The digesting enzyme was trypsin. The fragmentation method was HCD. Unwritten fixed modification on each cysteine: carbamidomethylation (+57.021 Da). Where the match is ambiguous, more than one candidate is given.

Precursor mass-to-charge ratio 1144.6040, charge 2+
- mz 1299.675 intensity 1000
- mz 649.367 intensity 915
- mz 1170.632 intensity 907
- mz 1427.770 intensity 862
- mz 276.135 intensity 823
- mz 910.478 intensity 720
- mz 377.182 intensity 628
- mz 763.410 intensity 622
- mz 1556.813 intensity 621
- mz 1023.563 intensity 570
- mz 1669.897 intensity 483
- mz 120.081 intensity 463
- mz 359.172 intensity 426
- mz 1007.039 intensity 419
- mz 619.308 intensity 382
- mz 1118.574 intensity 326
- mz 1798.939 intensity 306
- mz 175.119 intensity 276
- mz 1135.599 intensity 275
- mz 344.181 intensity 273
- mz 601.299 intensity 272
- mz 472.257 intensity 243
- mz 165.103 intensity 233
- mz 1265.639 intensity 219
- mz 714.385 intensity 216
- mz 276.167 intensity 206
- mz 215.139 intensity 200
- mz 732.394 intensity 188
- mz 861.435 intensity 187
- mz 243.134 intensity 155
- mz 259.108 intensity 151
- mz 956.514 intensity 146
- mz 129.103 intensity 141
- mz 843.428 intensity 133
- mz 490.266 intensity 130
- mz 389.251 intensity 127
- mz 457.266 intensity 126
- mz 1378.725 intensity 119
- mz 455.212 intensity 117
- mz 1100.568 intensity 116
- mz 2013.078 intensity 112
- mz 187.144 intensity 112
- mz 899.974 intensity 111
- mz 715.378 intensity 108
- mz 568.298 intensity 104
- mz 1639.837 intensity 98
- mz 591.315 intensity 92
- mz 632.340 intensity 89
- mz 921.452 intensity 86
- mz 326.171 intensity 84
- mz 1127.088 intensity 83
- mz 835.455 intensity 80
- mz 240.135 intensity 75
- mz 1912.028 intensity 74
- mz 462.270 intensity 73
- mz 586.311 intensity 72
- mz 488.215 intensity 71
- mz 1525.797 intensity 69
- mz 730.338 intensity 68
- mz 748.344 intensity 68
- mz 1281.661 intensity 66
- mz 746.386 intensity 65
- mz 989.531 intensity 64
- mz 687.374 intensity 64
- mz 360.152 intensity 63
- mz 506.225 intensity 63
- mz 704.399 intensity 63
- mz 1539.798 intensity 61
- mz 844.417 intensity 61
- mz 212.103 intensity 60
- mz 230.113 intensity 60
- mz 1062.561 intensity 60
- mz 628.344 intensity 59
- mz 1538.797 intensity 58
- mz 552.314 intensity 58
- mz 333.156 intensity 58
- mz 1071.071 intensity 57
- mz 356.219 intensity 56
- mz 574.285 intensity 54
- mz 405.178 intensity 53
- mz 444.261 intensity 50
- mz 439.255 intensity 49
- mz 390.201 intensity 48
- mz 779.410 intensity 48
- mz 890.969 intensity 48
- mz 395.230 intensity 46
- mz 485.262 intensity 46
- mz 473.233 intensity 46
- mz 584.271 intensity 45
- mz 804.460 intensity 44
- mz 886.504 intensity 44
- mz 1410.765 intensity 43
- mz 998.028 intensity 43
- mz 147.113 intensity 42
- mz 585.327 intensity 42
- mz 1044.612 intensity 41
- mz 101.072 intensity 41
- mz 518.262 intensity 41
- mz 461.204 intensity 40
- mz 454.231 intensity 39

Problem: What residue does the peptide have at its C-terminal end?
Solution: Residue: arginine (R).

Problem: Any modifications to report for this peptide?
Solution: Negative.

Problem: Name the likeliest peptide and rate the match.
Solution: FQTLELEKEFLFNPYLTR (confident)

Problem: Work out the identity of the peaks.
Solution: 175.119 [y1+], 276.167 [y2+], 389.251 [y3+], 552.314 [y4+], 649.367 [y5+], 763.410 [y6+], 910.478 [y7+], 1023.563 [y8+], 1170.632 [y9+], 1299.675 [y10+], 1427.770 [y11+], 714.385 [y11++], 1556.813 [y12+], 1669.897 [y13+], 835.455 [y13++], 1798.939 [y14+], 899.974 [y14++], 1912.028 [y15+], 956.514 [y15++], 2013.078 [y16+], 1071.071 [y17++], 276.135 [b2+], 377.182 [b3+], 490.266 [b4+], 619.308 [b5+], 732.394 [b6+], 861.435 [b7+], 989.531 [b8+], 1118.574 [b9+], 1265.639 [b10+], 1378.725 [b11+], 1525.797 [b12+], 1639.837 [b13+], 632.340 [y5-NH3+], 746.386 [y6-NH3+], 1281.661 [y10-H2O+], 1538.797 [y12-H2O+], 1539.798 [y12-NH3+], 890.969 [y14-H2O++], 1062.561 [y17-NH3++], 259.108 [b2-NH3+], 359.172 [b3-H2O+], 360.152 [b3-NH3+], 472.257 [b4-H2O+], 601.299 [b5-H2O+], 843.428 [b7-H2O+], 844.417 [b7-NH3+], 1100.568 [b9-H2O+], 462.270 [a4+], 591.315 [a5+], 704.399 [a6+], 1135.599 [precursor-H2O++], 187.144 [TL-CO internal], 212.103 [NP internal], 215.139 [TL internal], 230.113 [QT internal], 243.134 [LE internal], 326.171 [TLE-H2O internal], 344.181 [TLE internal], 356.219 [LEL internal], 390.201 [EFL internal], 457.266 [TLEL internal], 485.262 [LELE internal], 101.072 [imm. Q], 120.081 [imm. F]